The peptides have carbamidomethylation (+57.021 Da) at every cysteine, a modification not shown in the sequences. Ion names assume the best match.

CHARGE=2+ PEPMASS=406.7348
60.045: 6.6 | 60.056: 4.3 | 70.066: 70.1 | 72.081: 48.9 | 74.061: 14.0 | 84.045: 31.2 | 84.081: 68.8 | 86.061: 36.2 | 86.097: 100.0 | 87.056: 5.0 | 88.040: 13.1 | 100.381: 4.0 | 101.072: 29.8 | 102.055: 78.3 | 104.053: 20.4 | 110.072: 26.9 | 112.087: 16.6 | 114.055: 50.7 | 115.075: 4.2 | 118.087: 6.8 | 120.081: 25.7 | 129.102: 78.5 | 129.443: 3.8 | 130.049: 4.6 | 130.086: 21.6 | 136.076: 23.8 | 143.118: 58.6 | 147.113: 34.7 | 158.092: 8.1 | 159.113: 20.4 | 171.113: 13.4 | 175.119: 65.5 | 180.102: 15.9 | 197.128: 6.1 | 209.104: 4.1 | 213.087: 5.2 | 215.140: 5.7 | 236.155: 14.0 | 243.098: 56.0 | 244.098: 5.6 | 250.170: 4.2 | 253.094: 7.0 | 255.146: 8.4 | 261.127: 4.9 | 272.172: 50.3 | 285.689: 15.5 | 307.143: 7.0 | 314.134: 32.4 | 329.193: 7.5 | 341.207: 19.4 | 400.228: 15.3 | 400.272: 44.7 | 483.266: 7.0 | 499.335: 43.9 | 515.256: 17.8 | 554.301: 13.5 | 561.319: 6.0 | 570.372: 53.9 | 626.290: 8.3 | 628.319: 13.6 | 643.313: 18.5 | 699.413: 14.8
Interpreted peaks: y1 +R (175.119) | y2 +P (272.172) | y3 +K (400.272) | y4 +V (499.335) | y4^2 (250.170) | y5 +A (570.372) | y5^2 (285.689) | y6 +E (699.413) | b1 +(+42.01)-A (114.055) | b2 +E (243.098) | b3 +A (314.134) | y1-NH3 (158.092) | y2-NH3 (255.146) | y6-H2O^2 (341.207) | a1 (86.061) | int AV-CO (143.118) | int AV (171.113) | Imm-P (70.066) | Imm-V (72.081) | Imm-E-H2O (84.045) | Imm-K-NH3 (84.081) | Imm-E (102.055) | Imm-R-NH3 (112.087)
Best candidate: (+42.01)-AEAVKPR
Posterior probability: 99%
Mods: acetylation on the N-terminus
Formula: C35H61N11O11
Theoretical neutral mass: 811.4552 Da
Error: -0.2 ppm
Intensity explained: 59%
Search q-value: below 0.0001
Organism: Mus musculus
Observed mass: 811.455 Da

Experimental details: Organism(s): Mus musculus. Experimental condition: material: whole brain lysate immunoprecipitate; treatment: control IgG IP; extract: gel plug in-gel tryptic digest. Proteins were subjected to digestion with trypsin. Instrument used: Q Exactive Plus.